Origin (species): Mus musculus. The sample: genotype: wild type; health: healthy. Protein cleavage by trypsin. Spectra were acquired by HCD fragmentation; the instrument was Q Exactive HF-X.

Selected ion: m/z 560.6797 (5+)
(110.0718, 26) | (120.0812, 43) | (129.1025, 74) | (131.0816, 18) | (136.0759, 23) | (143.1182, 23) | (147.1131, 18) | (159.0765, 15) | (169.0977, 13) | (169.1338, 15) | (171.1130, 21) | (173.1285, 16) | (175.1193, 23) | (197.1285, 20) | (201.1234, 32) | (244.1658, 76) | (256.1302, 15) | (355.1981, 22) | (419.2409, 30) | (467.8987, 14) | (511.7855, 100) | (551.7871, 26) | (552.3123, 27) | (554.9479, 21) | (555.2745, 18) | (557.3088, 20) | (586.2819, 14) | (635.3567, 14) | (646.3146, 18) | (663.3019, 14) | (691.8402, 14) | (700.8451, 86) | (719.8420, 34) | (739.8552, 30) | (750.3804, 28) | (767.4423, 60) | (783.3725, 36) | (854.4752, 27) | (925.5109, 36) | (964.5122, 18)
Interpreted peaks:
147.1131 y1
555.2745 y9 2+
700.8451 y12 2+
750.3804 y13 2+
171.1130 b2
586.2819 b6
129.1025 y1-H2O
691.8402 y12-H2O 2+
143.1182 a2
110.0718 Imm-H
First choice: VAEGQTLDLNC[Carbamidomethyl]VVPGHAHAQVTW[Dioxidation]HK
Assignment confidence: very weak, 35%
Precursor neutral mass: 2798.362 Da